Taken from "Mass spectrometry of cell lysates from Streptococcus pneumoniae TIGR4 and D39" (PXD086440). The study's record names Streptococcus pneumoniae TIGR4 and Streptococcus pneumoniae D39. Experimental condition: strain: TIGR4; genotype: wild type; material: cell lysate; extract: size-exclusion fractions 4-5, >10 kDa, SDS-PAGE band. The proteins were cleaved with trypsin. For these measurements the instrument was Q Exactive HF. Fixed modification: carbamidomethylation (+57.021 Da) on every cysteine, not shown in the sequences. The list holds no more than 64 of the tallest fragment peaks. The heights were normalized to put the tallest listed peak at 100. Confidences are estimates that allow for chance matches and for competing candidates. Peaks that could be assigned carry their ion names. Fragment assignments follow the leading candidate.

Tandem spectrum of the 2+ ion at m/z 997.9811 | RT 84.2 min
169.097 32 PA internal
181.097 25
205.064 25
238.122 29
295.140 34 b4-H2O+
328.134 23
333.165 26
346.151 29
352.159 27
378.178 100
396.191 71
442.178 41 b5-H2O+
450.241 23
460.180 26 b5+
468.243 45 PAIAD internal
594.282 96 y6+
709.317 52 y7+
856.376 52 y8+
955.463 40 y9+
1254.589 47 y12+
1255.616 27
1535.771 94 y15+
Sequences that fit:
  GGPTM(ox)PAIADIVFDGGFADK 90%
Modified residues: oxidation on M5
Calculated mass: 1993.9455 Da
Precursor error: +1.1 ppm
Share of listed intensity explained: 58%
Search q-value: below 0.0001
Protein match: Glutamyl aminopeptidase PepA (pepA, A0A0H2ZP50)
Protein positions: 127-146
Protein's organism: Streptococcus pneumoniae
Residues whose order the peaks leave open: G1-M5, P6-I8, A9-I11, G15-K20